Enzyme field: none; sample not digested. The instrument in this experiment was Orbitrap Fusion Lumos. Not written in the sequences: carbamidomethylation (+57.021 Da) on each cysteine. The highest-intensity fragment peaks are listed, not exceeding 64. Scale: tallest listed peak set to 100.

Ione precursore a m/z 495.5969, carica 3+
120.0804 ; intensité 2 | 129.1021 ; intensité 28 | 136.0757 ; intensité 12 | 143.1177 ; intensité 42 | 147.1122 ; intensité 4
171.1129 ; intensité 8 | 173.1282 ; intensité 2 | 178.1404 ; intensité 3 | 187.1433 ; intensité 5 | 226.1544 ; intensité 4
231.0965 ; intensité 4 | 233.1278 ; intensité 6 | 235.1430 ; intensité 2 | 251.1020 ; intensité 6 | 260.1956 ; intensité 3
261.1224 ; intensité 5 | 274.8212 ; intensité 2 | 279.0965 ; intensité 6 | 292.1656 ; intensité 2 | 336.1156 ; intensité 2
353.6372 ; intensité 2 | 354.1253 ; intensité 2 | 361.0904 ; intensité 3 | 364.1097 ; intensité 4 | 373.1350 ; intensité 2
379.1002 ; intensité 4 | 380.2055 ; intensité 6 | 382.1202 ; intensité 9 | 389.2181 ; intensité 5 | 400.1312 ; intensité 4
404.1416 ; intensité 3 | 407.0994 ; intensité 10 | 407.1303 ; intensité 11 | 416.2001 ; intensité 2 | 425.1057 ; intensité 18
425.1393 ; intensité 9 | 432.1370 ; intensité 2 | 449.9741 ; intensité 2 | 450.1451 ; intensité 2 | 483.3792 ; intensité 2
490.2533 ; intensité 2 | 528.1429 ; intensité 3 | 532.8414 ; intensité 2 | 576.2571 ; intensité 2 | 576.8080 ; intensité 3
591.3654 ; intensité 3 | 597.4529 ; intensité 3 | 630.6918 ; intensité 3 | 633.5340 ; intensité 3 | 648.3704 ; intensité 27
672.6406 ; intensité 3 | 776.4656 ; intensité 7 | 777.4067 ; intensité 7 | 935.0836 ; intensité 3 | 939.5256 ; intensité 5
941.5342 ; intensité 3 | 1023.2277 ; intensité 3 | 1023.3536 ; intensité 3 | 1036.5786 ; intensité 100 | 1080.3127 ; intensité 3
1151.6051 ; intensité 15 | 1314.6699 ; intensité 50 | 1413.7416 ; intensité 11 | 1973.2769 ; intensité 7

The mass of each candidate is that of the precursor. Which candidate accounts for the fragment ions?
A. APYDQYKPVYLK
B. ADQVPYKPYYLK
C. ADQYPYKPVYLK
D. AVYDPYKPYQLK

Option: D; peptide: AVYDPYKPYQLK. b and y ions matched to peaks: 3 for A, 3 for B, 3 for C and 10 for D.

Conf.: 99%
Ion assignments:
147.1122,y1 +K
260.1956,y2 +L
648.3704,y5 +PYQ
776.4656,y6 +K
939.5256,y7 +Y
1036.5786,y8 +P
1151.6051,y9 +D
1314.6699,y10 +Y
1413.7416,y11 +V
171.1129,b2 +AV
129.1021,y1-H2O
143.1177,a2
226.1544,internal KP
233.1278,internal PY-CO
251.1020,internal YD-CO
261.1224,internal PY
279.0965,internal YD
292.1656,internal YK
389.2181,internal PYK
136.0757,imm. Y